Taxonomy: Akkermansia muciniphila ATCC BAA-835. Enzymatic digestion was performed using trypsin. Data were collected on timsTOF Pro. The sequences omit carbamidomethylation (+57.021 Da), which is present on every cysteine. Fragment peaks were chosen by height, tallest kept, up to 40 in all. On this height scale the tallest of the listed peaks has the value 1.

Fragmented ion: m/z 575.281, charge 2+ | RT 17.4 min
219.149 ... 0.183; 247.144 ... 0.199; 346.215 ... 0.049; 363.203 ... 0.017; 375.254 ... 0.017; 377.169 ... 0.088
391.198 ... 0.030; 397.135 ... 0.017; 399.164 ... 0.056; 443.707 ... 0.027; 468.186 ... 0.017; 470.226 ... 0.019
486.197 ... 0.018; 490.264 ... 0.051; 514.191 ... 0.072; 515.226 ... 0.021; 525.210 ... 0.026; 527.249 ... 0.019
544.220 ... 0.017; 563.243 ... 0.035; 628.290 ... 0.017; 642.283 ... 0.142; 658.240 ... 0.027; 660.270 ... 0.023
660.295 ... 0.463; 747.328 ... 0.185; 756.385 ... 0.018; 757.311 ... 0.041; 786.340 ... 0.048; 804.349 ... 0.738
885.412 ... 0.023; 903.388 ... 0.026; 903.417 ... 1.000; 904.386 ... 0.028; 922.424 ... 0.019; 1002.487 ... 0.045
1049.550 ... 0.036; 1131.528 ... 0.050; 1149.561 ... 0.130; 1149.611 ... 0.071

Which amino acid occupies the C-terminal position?
Lysine (K)

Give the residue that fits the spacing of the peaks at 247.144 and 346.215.
Spacing 99.071 -> valine (V), residue mass 99.068.

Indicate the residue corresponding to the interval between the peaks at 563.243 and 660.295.
Gap 97.052: proline (P), residue mass 97.053.

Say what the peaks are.
mz,ion
903.417,y8
804.349,y7
660.295,y5
247.144,b2
747.328,y6
219.149,a2
642.283,y5-18
1149.561,parent
377.169,y3
514.191,internal PWDD
399.164,internal PWD
490.264,b5
346.215,b3
786.340,y7-18
1002.487,y9
563.243,y4
885.412,y8-18
486.197,internal SPWD

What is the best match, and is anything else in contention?
FVVGSPWDDK
Probability: 99%

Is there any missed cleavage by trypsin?
None.

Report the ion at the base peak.
m/z 903.417 = y8; the last 8 residues (VGSPWDDK), charge 1+.